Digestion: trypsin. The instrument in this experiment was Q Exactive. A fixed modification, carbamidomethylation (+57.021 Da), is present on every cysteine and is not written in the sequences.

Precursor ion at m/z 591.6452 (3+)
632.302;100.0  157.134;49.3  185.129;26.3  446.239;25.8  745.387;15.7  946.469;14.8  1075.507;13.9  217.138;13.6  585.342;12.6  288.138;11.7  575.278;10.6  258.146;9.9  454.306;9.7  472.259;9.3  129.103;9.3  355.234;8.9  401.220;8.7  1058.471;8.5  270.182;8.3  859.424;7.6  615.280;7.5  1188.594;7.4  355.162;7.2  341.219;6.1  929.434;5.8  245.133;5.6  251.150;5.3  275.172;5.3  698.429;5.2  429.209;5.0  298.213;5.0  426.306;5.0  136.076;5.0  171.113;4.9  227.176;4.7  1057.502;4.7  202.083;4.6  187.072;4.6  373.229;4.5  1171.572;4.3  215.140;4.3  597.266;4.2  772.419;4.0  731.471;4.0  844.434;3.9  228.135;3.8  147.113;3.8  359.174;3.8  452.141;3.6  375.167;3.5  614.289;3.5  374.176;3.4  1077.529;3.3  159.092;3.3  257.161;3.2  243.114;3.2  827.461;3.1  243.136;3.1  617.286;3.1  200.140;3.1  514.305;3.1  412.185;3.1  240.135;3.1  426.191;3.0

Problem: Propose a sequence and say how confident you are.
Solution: AIIGVMIESNIGEGNQK
Match probability: 99%

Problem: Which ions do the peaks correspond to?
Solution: 147.113 = y1, 275.172 = y2, 446.239 = y4, 575.278 = y5, 288.138 = y5 2+, 632.302 = y6, 745.387 = y7, 859.424 = y8, 946.469 = y9, 1075.507 = y10, 1188.594 = y11, 185.129 = b2, 298.213 = b3, 355.234 = b4, 454.306 = b5, 585.342 = b6, 698.429 = b7, 827.461 = b8, 129.103 = y1-H2O, 257.161 = y2-H2O, 258.146 = y2-NH3, 429.209 = y4-NH3, 614.289 = y6-H2O, 615.280 = y6-NH3, 929.434 = y9-NH3, 1057.502 = y10-H2O, 1058.471 = y10-NH3, 1171.572 = y11-NH3, 157.134 = a2, 426.306 = a5, 171.113 = internal IG, 187.072 = internal GE, 200.140 = internal NI-CO, 202.083 = internal SN, 215.140 = internal IE-CO, 217.138 = internal MI-CO, 227.176 = internal II, 228.135 = internal NI, 243.136 = internal IE, 245.133 = internal MI, 270.182 = internal IGV, 374.176 = internal MIE, 401.220 = internal IGVM

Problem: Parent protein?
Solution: Phospho-2-dehydro-3-deoxyheptonate aldolase (FUG_LOCUS829, A0A4E9D1C3, Gibberella zeae), residues 297 to 313.

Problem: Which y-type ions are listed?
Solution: y1, y2, y4, y5, y6, y7, y8, y9, y10 and y11.